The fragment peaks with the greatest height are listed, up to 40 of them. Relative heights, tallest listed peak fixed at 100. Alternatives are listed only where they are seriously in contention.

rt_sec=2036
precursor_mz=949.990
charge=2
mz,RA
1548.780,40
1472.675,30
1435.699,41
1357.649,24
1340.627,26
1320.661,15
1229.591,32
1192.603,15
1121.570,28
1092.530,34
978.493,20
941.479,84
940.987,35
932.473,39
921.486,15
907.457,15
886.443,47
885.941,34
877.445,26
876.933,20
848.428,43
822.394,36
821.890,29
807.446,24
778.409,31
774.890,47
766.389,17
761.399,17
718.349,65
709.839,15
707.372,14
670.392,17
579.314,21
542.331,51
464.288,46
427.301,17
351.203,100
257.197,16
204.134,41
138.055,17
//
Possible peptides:
* KKAVDQHNAEAQDIFGK (confidence 99%)
PTMs: none
Formula: C82H131N25O27
Calculated mass: 1897.9646 Da
Explained intensity: 91%
Protein's organism: Homo sapiens
Order taken from the database: A3-V4
Assigned peaks: 351.203 y3, 941.479 prec-17^2, 718.349 b13^2, 542.331 b5, 886.443 y16^2 iso1, 774.890 b14^2, 464.288 y4, 848.428 b15^2, 1435.699 b13, 204.134 y2, 1548.780 b14, 822.394 y15^2 iso1, 940.987 prec-18^2, 1092.530 y10, 885.941 y16^2, 1229.591 y11, 778.409 y7, 1472.675 y13, 821.890 y15^2, 1121.570 b10, 1340.627 y12-17, 1357.649 y12, 807.446 b7, 579.314 y5, 978.493 y9, 876.933 b16^2, 427.301 b4, 670.392 b6, 257.197 b2, 1192.603 b11, 709.839 b13-17^2, 921.486 b8, 1320.661 b12, 907.457 y8, 707.372 y6

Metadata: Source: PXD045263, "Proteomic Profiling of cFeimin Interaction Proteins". Source species: Homo sapiens. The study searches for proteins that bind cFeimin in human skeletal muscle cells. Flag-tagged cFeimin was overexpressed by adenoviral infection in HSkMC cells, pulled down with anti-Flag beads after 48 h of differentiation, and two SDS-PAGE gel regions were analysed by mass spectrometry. The sample: strain: HSkMC; material: skeletal muscle cells; genotype: overexpression of Flag-tagged cFeimin; treatment: adenoviral infection; bait Flag-cFeimin; time: 48 h differentiation; extract: anti-Flag (DYKDDDK) agarose pull-down; fraction: gel region 75-150 kDa. Proteolysis was carried out with trypsin. Data were collected with HCD fragmentation on Orbitrap Fusion.